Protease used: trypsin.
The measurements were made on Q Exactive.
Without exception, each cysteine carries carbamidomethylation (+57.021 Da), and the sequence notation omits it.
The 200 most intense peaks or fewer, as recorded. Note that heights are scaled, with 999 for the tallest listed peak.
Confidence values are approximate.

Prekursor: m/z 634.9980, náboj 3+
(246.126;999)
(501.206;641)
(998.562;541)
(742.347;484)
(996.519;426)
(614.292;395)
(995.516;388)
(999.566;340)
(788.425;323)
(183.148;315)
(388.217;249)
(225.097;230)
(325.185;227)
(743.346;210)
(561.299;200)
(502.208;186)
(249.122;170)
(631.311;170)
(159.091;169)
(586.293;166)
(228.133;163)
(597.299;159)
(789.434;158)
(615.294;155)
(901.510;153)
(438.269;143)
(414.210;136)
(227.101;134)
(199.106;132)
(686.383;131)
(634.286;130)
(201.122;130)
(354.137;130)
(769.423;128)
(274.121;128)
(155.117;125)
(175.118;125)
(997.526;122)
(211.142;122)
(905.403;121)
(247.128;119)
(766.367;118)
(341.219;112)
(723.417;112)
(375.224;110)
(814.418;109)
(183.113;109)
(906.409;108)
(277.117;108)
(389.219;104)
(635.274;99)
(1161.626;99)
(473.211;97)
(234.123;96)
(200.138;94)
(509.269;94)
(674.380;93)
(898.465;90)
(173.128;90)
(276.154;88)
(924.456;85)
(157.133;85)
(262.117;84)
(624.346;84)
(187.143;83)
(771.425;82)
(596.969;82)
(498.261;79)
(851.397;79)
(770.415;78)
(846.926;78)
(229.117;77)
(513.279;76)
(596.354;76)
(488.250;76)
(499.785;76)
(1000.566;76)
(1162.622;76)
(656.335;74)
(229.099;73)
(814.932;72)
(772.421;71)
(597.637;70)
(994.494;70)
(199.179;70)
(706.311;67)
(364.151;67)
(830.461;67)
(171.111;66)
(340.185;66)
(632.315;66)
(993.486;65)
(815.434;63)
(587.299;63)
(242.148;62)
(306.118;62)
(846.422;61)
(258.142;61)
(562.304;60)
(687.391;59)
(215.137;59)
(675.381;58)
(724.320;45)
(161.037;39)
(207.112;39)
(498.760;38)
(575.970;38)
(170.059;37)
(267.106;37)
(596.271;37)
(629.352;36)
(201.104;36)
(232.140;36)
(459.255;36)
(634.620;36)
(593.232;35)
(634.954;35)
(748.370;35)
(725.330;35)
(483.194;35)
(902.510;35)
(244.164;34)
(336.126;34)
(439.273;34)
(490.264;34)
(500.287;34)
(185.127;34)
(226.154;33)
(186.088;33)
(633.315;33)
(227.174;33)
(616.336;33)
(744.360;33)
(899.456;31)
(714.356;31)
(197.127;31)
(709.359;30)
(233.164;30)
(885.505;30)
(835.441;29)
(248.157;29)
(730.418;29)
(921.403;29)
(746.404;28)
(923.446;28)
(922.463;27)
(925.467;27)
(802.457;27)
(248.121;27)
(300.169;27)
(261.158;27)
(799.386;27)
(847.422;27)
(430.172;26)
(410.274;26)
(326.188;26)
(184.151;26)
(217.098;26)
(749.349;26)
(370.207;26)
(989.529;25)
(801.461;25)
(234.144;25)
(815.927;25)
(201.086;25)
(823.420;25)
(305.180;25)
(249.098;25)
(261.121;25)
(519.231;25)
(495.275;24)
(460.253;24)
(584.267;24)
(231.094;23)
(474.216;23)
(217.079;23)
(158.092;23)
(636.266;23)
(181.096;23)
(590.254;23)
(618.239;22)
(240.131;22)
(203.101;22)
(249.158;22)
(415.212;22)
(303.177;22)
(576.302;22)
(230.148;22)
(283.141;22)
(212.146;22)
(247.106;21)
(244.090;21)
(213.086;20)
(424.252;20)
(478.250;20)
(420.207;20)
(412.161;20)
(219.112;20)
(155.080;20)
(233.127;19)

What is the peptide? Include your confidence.
1) HSEFIQYPINLWVEK (0.99)

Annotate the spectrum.
159.091 imm W | 225.097 b2 | 258.142 y2-18 | 276.154 y2 | 325.185 int PIN | 326.188 int PIN 13C | 336.126 b3-18 | 354.137 b3 | 364.151 int SEF | 375.224 y3 | 389.219 int FIQ | 414.210 int NLW | 415.212 int NLW 13C | 438.269 int PINL | 439.273 int PINL 13C | 473.211 a4 | 474.216 a4 13C | 483.194 b4-18 | 488.250 int YPIN | 499.785 y8^2 | 500.287 y8^2 13C | 501.206 b4 | 502.208 b4 13C | 513.279 int NLWV | 561.299 y4 | 562.304 y4 13C | 586.293 a5 | 587.299 a5 13C | 614.292 b5 | 615.294 b5 13C | 624.346 int PINLW | 674.380 y5 | 675.381 y5 13C | 714.356 a6 | 723.417 int PINLWV | 742.347 b6 | 743.346 b6 13C | 770.415 y6-18 | 788.425 y6 | 789.434 y6 13C | 814.418 b13^2 | 901.510 y7 | 902.510 y7 13C | 905.403 b7 | 906.409 b7 13C | 998.562 y8 | 999.566 y8 13C | 1000.566 y8 13C2 | 1161.626 y9 | 1162.622 y9 13C

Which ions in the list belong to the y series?
y2, y3, y4, y5, y6, y7, y8 and y9.

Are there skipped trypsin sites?
There are none.

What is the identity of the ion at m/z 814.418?
m/z 814.418 is assigned as b13^2, that is, the first 13 residues (HSEFIQYPINLWV), charge 2+.